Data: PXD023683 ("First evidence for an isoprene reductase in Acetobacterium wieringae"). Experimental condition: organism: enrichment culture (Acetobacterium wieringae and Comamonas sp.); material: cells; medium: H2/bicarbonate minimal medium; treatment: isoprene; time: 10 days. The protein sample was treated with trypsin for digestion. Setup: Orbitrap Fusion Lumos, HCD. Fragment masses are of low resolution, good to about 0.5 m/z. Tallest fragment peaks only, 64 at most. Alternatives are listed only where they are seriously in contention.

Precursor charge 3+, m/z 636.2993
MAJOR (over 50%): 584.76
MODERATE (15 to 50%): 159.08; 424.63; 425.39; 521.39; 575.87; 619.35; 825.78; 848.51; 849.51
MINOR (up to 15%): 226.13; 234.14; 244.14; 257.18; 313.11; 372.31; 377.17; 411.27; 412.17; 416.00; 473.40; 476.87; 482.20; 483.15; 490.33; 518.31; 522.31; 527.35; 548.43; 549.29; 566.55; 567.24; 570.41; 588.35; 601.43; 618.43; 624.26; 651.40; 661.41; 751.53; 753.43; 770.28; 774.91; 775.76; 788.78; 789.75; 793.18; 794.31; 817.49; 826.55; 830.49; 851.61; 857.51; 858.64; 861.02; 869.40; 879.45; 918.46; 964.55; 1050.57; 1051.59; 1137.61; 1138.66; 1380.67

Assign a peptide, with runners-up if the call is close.
WSGPVNESSDPYDTPKK
Assignment confidence: 0.98

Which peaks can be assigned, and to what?
159.08  W immonium
313.11  b3-H2O
372.31  y3
473.40  y4
482.20  y8^2
521.39  b10-H2O^2
527.35  b5
570.41  y5-H2O
588.35  y5
624.26  b6-NH3
651.40  b12-H2O^2
751.53  y6
753.43  b7-NH3
770.28  b7
817.49  y15^2
830.49  y7-H2O
848.51  y7
857.51  b8
858.64  b8 M+1
861.02  y16^2
1050.57  y9
1051.59  y9 M+1
1137.61  y10
1138.66  y10 M+1
1380.67  y12

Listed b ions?
b5, b7 and b8.

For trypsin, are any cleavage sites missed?
1, namely after K16.